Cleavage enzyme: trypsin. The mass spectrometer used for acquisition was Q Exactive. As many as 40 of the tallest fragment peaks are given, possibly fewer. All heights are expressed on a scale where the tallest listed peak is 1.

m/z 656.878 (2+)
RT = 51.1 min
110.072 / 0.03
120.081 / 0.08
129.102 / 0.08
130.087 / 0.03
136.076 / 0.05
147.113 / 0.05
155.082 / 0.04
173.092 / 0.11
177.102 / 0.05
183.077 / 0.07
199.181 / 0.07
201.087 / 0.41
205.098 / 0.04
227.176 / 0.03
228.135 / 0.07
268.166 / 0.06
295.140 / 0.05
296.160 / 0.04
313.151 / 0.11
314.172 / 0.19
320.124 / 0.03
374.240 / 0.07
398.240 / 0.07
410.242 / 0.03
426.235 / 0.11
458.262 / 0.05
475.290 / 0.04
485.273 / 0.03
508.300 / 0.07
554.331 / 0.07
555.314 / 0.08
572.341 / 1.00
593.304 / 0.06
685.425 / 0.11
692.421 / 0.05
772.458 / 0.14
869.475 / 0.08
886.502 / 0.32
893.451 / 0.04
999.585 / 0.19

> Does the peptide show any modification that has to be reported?
Nope.

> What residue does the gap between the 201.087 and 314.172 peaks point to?
Spacing 113.085 -> leucine or isoleucine (L/I), residue mass 113.084.

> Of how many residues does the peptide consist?
It contains 12 residues.

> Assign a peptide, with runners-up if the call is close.
EAIINSIPTNLK (0.99)

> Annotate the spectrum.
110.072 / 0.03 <unassigned>
120.081 / 0.08 <unassigned>
129.102 / 0.08 <y1-H2O>
130.087 / 0.03 <y1-NH3>
136.076 / 0.05 <unassigned>
147.113 / 0.05 <y1>
155.082 / 0.04 <unassigned>
173.092 / 0.11 <a2>
177.102 / 0.05 <unassigned>
183.077 / 0.07 <b2-H2O>
199.181 / 0.07 <internal II-CO>
201.087 / 0.41 <b2>
205.098 / 0.04 <unassigned>
227.176 / 0.03 <internal II>
228.135 / 0.07 <internal IN>
268.166 / 0.06 <unassigned>
295.140 / 0.05 <internal PTN-H2O>
296.160 / 0.04 <b3-H2O>
313.151 / 0.11 <internal PTN>
314.172 / 0.19 <b3>
320.124 / 0.03 <unassigned>
374.240 / 0.07 <y3>
398.240 / 0.07 <unassigned>
410.242 / 0.03 <unassigned>
426.235 / 0.11 <internal IPTN>
458.262 / 0.05 <y4-NH3>
475.290 / 0.04 <y4>
485.273 / 0.03 <unassigned>
508.300 / 0.07 <unassigned>
554.331 / 0.07 <y5-H2O>
555.314 / 0.08 <y5-NH3>
572.341 / 1.00 <y5>
593.304 / 0.06 <unassigned>
685.425 / 0.11 <y6>
692.421 / 0.05 <unassigned>
772.458 / 0.14 <y7>
869.475 / 0.08 <y8-NH3>
886.502 / 0.32 <y8>
893.451 / 0.04 <unassigned>
999.585 / 0.19 <y9>

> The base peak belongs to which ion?
The peak at m/z 572.341 belongs to y5, i.e. the last 5 residues (PTNLK), charge 1+.